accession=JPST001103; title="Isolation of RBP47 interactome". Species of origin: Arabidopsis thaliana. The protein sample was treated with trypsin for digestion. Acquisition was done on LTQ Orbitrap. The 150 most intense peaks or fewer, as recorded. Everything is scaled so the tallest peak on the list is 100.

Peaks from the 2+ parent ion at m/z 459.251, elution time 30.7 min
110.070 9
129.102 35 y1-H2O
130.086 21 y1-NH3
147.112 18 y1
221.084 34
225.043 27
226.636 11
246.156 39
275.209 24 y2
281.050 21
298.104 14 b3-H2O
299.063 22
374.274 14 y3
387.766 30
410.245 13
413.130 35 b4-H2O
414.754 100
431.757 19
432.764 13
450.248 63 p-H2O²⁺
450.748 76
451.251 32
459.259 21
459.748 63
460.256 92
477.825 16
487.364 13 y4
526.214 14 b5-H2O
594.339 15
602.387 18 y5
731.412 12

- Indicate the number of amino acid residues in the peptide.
  The peptide has 8 residues.

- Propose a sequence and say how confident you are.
  EGEDLVKK
Chance of being right: 99%

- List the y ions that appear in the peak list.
  y1, y2, y3, y4 and y5.

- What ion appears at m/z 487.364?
  m/z 487.364 is due to y4, that is, the last 4 residues (LVKK), charge 1+.

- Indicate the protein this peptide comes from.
  Phototropin-1 (PHOT1, O48963), residues 596 to 603 (shared; other genes: 3).